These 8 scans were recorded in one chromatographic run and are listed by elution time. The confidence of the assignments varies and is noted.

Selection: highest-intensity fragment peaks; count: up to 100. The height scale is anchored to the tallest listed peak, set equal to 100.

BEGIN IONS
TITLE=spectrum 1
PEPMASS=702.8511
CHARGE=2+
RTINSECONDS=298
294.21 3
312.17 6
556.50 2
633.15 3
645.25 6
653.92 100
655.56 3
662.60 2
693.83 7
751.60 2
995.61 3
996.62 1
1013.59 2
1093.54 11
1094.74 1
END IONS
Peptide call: [TMT6plex]-SRT[Phospho]PVQDHR
Assignment confidence: leaning, 65%
Runners-up: [TMT6plex]-S[Phospho]RTPVQDHR (doubtful, 25%)
Too few site-determining ions to place the modification firmly.
From protein: Microtubule-associated protein 1B (Map1b, P14873)
Fragment assignments, taking the likeliest candidate: 653.92: prec-H3PO4 2+, 1093.54: b7, 693.83: prec-H2O 2+, 312.17: y2, 294.21: y2-H2O, 995.61: b7-H3PO4, 556.50: b3-H3PO4, 996.62: b7-H3PO4 isotope, 1094.74: b7 isotope

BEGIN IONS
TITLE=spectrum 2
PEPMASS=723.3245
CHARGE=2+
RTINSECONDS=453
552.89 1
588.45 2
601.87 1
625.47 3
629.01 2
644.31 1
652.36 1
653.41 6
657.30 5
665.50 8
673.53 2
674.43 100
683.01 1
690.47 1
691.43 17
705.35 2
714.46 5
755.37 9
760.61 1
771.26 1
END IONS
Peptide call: [TMT6plex]-GTSTDS[Phospho]PC[Carbamidomethyl]RR
Assignment confidence: tentative, 60%
Runners-up: anything else (tentative, 40%)
Fragment assignments: 674.43: prec-H3PO4 2+, 691.43: b5, 755.37: y5, 714.46: prec-H2O 2+, 657.30: y5-H3PO4, 673.53: b5-H2O

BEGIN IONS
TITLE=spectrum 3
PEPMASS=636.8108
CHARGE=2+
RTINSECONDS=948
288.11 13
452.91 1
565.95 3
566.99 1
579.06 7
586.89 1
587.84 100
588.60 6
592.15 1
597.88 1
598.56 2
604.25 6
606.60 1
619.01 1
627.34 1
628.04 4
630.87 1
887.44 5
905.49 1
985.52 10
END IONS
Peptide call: [TMT6plex]-RTS[Phospho]SEDLR
Assignment confidence: tentative, 40%
Runners-up: [TMT6plex]-RT[Phospho]SSEDLR (doubtful, 30%); [TMT6plex]-RTSS[Phospho]EDLR (doubtful, 20%)
Too few site-determining ions to place the modification firmly.
From protein: SLAIN motif-containing protein 2 (Slain2, Q8CI08)
Fragment assignments, taking the likeliest candidate: 587.84: prec-H3PO4 2+, 288.11: y2, 985.52: b6, 628.04: prec-H2O 2+

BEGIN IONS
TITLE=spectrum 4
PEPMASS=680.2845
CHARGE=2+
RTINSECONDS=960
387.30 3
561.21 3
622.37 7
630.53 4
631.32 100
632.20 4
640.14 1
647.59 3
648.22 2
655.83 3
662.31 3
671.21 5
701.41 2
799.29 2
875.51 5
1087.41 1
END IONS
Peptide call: [TMT6plex]-DTDSTGS[Phospho]PDR
Assignment confidence: tentative, 55%
Runners-up: [TMT6plex]-DTDS[Phospho]TGSPDR (doubtful, 25%); [TMT6plex]-DTDST[Phospho]GSPDR (doubtful, 10%)
Too few site-determining ions to place the modification firmly.
From protein: SH3-containing GRB2-like protein 3-interacting protein 1 (Sgip1, Q8VD37)
Fragment assignments, taking the likeliest candidate: 631.32: prec-H3PO4 2+, 875.51: b7-H3PO4, 671.21: prec-H2O 2+, 387.30: y3, 561.21: b3, 799.29: y7, 648.22: b4, 701.41: y7-H3PO4, 1087.41: b9-H3PO4

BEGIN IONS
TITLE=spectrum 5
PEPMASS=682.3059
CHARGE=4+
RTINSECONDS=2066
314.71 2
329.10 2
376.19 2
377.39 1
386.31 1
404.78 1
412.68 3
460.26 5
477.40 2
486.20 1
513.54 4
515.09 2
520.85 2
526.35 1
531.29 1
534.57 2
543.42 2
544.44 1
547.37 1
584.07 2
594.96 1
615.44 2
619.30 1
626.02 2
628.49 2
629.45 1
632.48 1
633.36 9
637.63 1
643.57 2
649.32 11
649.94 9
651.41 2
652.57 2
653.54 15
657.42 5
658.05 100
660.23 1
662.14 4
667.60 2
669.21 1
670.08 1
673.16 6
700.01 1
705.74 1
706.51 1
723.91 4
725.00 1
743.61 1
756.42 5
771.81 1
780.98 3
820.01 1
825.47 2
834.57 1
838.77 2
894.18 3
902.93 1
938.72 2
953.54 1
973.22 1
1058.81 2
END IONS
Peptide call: [TMT6plex]-DDSHS[Phospho]AEDSEDEK[TMT6plex]DDHK[TMT6plex]
Assignment confidence: fairly confident, 85%
Runners-up: [TMT6plex]-DDS[Phospho]HSAEDSEDEK[TMT6plex]DDHK[TMT6plex] (doubtful, 15%)
Too few site-determining ions to place the modification firmly.
Modified residues: a TMT 6/10/11-plex tag on the N-terminus, phosphorylation on S5, a TMT 6/10/11-plex tag on K13 and a TMT 6/10/11-plex tag on K17 | Monoisotopic mass: 2725.1961 Da | Share of listed intensity explained: 59% | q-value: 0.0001 | From protein: Nuclear ubiquitous casein and cyclin-dependent kinase substrate 1 (Nucks1, Q80XU3) | Order not fixed by the main ion series: D1-D2, S3-D8, S9-E10, E12-K13
Fragment assignments, taking the likeliest candidate: 658.05: prec-H3PO4 4+, 649.32: y13-H3PO4 3+, 673.16: y7 2+, 460.26: b2, 513.54: y2, 723.91: y15-H3PO4 3+, 662.14: b13 3+, 412.68: b6-H3PO4 2+, 780.98: y9 2+, 615.44: y6 2+, 628.49: y3, 584.07: b8 2+, 376.19: y1, 477.40: b7-H3PO4 2+, 629.45: y3 isotope

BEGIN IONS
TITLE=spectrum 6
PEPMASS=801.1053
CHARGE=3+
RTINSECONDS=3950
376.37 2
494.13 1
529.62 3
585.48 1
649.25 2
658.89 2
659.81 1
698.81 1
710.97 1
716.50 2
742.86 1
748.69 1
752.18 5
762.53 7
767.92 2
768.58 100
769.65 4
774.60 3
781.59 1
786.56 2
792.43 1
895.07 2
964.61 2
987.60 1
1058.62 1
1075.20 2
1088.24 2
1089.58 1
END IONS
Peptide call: [TMT6plex]-ESS[Phospho]K[TMT6plex]DEEPLK[TMT6plex]DK[TMT6plex]
Assignment confidence: tentative, 45%
Runners-up: [TMT6plex]-ES[Phospho]SK[TMT6plex]DEEPLK[TMT6plex]DK[TMT6plex] (tentative, 45%)
Too few site-determining ions to place the modification firmly.
From protein: Microtubule-associated protein 2 (Map2, P20357)
Fragment assignments, taking the likeliest candidate: 768.58: prec-H3PO4 3+, 649.25: y11-H3PO4 3+, 658.89: y7 2+, 895.07: y9 2+

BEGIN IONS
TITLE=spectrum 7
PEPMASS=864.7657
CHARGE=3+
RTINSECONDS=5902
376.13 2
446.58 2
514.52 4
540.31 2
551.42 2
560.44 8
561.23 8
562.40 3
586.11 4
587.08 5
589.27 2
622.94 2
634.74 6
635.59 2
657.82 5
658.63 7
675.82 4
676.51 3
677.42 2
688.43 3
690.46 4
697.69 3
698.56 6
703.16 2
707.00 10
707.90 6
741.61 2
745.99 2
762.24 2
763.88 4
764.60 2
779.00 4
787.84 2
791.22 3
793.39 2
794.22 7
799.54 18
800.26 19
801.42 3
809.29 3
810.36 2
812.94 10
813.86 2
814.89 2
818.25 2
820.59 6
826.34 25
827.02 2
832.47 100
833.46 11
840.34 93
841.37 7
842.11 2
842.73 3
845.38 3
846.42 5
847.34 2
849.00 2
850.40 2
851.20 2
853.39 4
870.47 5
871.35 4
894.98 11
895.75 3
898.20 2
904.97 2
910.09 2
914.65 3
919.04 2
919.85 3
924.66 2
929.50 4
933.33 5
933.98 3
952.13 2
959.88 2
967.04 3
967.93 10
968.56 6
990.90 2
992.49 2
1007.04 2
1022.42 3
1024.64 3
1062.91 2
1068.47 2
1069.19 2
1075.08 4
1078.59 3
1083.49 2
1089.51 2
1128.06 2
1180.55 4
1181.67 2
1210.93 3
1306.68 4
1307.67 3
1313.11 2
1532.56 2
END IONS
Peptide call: [TMT6plex]-TEEVLS[Phospho]PDGSPSK[TMT6plex]S[Phospho]PSK[TMT6plex]
Assignment confidence: leaning, 75%
Runners-up: [TMT6plex]-TEEVLS[Phospho]PDGSPS[Phospho]K[TMT6plex]SPSK[TMT6plex] (doubtful, 15%); [TMT6plex]-TEEVLS[Phospho]PDGS[Phospho]PSK[TMT6plex]SPSK[TMT6plex] (doubtful, 5%)
Too few site-determining ions to place the modification firmly.
From protein: Gamma-adducin (Add3, Q9QYB5)
Fragment assignments, taking the likeliest candidate: 832.47: prec-H3PO4 3+, 707.00: y9 2+, 967.93: b14-H3PO4 2+, 812.94: y11 2+, 561.23: a3, 560.44: y3, 870.47: b6-H3PO4, 1180.55: b8, 688.43: b4, 1181.67: b8 isotope

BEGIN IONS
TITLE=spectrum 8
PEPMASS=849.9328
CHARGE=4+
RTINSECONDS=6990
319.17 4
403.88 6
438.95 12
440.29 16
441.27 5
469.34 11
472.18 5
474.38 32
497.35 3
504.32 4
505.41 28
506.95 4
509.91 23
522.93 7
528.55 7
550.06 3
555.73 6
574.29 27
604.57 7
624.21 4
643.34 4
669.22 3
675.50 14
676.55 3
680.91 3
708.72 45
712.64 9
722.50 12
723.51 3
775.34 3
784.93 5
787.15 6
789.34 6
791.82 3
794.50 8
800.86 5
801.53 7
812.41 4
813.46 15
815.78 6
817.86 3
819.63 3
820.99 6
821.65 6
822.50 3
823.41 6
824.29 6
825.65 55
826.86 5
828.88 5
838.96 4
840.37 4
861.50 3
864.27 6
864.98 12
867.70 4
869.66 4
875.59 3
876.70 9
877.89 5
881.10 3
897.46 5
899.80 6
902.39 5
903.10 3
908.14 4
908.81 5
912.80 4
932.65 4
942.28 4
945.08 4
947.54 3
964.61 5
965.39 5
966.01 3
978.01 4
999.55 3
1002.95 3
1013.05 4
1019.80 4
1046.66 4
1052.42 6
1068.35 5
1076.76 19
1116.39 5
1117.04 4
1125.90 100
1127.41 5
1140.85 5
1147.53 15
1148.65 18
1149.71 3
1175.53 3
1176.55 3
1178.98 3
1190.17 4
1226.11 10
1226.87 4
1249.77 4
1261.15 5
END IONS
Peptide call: [TMT6plex]-APAPAAPAAAEPQAEAPAAAASS[Phospho]EQSVAVK[TMT6plex]E
Assignment confidence: tentative, 45%
Runners-up: [TMT6plex]-APAPAAPAAAEPQAEAPAAAASSEQS[Phospho]VAVK[TMT6plex]E (doubtful, 35%); [TMT6plex]-APAPAAPAAAEPQAEAPAAAAS[Phospho]SEQSVAVK[TMT6plex]E (doubtful, 15%)
Too few site-determining ions to place the modification firmly.
From protein: Brain acid soluble protein 1 (Basp1, Q91XV3)
Fragment assignments, taking the likeliest candidate: 1125.90: y20 2+, 825.65: prec-H3PO4 4+, 708.72: b6, 474.38: b9 2+, 505.41: y2, 509.91: b10 2+, 1076.76: y20-H3PO4 2+, 813.46: b16-H2O 2+, 1147.53: b11, 675.50: y4, 722.50: y11 2+ or b14 2+, 438.95: b8 2+, 469.34: b3, 876.70: b8, 604.57: y3, 877.89: b8 isotope, 676.55: y4 isotope, 947.54: b9

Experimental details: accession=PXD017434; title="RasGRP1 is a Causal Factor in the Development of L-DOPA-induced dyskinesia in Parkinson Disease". Sample from Mus musculus. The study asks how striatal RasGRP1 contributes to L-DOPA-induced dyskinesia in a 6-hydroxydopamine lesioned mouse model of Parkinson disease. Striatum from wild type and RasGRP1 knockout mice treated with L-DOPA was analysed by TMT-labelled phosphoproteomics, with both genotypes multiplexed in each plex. Striatum lysed in RIPA, acetone precipitated, reduced/alkylated, trypsin digested, TMT labelled and pooled; phosphopeptides enriched with Fe-NTA; nanoLC on PepMap C18 (240 min gradient), Orbitrap Fusion SPS-MS3. The sample: material: striatum; treatment: L-DOPA; extract: phosphopeptide enrichment (Fe-NTA). Enzyme used for proteolysis: trypsin. Instrument and fragmentation method: Orbitrap Fusion, CID. Expect fragment mass errors of up to 0.5 m/z.